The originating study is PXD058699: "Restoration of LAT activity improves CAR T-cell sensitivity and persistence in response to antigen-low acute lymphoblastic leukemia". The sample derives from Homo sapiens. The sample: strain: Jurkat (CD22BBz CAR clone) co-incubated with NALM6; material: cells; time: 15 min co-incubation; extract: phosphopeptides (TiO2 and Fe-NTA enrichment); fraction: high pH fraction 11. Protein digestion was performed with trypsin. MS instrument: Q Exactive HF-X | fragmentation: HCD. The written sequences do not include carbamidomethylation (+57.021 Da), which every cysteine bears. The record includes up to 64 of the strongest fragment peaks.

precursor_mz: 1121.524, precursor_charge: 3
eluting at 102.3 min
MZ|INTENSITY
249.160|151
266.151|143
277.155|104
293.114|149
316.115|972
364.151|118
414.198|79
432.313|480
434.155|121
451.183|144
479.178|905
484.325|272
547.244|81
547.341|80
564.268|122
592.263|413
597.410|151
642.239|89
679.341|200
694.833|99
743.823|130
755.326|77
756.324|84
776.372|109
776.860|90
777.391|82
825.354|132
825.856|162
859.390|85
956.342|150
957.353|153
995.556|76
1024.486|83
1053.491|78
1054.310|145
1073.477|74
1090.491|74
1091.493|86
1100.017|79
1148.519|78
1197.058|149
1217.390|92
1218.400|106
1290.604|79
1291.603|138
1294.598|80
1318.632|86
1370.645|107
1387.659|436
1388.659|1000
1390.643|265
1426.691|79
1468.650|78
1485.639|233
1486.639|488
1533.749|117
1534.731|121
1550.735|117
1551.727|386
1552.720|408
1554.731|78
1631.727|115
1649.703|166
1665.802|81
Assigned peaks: b5 (414.198), y4 (484.325), y5 (597.410), b8 (679.341), y9 (995.556), y20++ (1148.519), y14-H3PO4 (1533.749), y14 (1631.727)
Candidate peptides:
- AAAAEPPAPPPPPPPEEDPEQDS[Phospho]GPEDLPLVR [60%]
- none of these [40%]